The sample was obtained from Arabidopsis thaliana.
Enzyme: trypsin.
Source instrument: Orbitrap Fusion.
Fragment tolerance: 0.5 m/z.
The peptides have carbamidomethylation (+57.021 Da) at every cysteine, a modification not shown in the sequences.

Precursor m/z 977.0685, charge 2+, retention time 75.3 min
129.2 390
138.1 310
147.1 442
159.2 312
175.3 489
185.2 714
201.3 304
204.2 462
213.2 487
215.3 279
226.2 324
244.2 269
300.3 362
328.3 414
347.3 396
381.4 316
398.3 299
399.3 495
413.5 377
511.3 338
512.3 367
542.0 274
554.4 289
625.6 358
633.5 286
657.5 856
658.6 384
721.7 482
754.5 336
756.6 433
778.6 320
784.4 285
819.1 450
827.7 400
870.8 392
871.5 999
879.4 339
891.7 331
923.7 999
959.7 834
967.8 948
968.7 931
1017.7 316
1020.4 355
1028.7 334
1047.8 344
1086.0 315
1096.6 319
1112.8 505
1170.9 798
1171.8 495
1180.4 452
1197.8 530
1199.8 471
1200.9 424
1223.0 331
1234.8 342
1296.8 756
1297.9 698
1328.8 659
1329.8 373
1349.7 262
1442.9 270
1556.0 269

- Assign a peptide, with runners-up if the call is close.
  1) IVSVLLESIKDVPNVAEK, confident

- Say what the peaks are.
  y1 at 147.1, a2 at 185.2, b2 at 213.2, b3 at 300.3, y3 at 347.3, b4-H2O at 381.4, b4 at 399.3, b5 at 512.3, b10^2 at 542.0, b6 at 625.6, y6 at 657.5, y6 13C at 658.6, y13^2 at 721.7, b7 at 754.5, y7 at 756.6, y15^2 at 827.7, y8 at 871.5, y10 at 1112.8, b11 at 1197.8, y11 at 1199.8, y11 13C at 1200.9, b12 at 1296.8, b12 13C at 1297.9, y12 at 1328.8, y12 13C at 1329.8